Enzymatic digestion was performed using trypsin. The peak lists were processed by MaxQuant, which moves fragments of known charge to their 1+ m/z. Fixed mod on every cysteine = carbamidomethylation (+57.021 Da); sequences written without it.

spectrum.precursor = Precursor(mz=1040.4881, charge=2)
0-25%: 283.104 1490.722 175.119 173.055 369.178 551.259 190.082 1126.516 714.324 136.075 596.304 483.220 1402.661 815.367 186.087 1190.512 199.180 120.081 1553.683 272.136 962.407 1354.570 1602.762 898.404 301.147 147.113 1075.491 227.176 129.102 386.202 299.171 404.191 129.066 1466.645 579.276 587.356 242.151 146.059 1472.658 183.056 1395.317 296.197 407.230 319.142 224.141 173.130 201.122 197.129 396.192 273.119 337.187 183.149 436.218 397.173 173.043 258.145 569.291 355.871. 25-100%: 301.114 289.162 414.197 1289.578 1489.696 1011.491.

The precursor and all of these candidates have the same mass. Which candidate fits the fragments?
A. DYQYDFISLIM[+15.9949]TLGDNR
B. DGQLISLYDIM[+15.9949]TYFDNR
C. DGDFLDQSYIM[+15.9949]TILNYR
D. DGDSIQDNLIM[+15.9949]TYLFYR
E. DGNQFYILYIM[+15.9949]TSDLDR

The peptide is DGQLISLYDIM[+15.9949]TYFDNR (B). Ion matches (b and y): 3 for A, 14 for B, 2 for C, 2 for D and 2 for E.

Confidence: 99%
Fragment annotation: 120.081: imm. F, 136.075: imm. Y, 173.055: b2, 173.130: int. IS-CO, 175.119: y1, 186.087: int. GQ, 199.180: int. LI-CO, 201.122: int. IS, 227.176: int. LI, 242.151: int. QL, 272.136: y2-NH3, 273.119: a3, 283.104: b3-H2O, 289.162: y2, 299.171: int. GQL, 301.114: b3, 386.202: a4, 396.192: b4-H2O, 397.173: b4-NH3, 404.191: y3, 414.197: b4, 551.259: y4, 596.304: b6-H2O, 714.324: y5, 815.367: y6, 898.404: y7-CH4SO, 962.407: y7, 1011.491: y8-CH4SO, 1075.491: y8, 1126.516: y9-CH4SO, 1190.512: y9, 1289.578: y10-CH4SO, 1402.661: y11-CH4SO, 1466.645: y11, 1489.696: y12-CH4SO, 1553.683: y12